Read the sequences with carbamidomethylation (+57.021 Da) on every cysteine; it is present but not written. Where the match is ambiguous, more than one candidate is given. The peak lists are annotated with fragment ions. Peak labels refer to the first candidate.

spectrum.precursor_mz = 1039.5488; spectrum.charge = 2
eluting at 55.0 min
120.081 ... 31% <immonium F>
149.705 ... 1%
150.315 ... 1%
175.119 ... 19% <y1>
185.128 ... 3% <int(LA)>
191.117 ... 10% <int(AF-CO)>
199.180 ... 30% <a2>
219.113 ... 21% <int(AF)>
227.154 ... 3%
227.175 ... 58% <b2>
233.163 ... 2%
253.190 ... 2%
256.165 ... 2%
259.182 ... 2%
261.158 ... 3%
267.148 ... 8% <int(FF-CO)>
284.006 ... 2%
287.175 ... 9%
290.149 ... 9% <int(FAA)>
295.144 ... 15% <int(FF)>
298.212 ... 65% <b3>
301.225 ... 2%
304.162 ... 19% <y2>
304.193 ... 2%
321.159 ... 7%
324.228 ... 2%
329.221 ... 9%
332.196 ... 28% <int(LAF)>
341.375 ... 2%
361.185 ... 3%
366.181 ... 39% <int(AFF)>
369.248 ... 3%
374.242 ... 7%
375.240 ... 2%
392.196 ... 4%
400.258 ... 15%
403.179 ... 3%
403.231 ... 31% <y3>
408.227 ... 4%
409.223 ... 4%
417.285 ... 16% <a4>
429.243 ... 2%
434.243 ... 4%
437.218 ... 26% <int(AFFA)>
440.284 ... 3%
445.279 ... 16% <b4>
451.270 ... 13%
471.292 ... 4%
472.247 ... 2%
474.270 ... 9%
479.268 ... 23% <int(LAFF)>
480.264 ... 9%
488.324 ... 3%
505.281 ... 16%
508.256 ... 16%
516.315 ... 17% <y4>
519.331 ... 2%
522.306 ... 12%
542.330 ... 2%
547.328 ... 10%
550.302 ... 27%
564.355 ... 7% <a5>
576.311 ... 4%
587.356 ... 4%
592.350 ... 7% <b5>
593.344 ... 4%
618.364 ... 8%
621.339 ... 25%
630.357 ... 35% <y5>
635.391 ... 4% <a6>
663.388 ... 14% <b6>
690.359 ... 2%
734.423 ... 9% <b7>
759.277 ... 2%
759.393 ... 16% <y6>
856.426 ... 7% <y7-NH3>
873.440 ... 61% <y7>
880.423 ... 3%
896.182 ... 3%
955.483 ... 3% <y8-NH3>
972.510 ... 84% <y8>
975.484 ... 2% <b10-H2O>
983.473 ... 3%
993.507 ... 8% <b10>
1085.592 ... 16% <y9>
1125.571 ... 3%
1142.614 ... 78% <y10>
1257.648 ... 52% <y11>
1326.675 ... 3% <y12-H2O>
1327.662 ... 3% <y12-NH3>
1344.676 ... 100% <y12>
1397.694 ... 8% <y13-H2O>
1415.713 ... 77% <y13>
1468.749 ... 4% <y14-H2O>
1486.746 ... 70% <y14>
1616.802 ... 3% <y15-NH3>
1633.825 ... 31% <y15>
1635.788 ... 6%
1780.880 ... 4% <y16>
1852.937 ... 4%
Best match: ILAFFAASDGIVNENLVER
Probability correct: 0.99
Elemental formula: C94H148N24O29; Calculated monoisotopic mass: 2077.0844 Da; Mass error: -0.7 ppm; Explained intensity: 80%; Backbone bonds with an ion: 17 of 18; Protein: Ribonucleoside-diphosphate reductase subunit M2 B (RRM2B, Q7LG56); Position in protein: 92-110; Taxon: Homo sapiens

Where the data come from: Sample organism: Homo sapiens. Precursor fragmentation: HCD.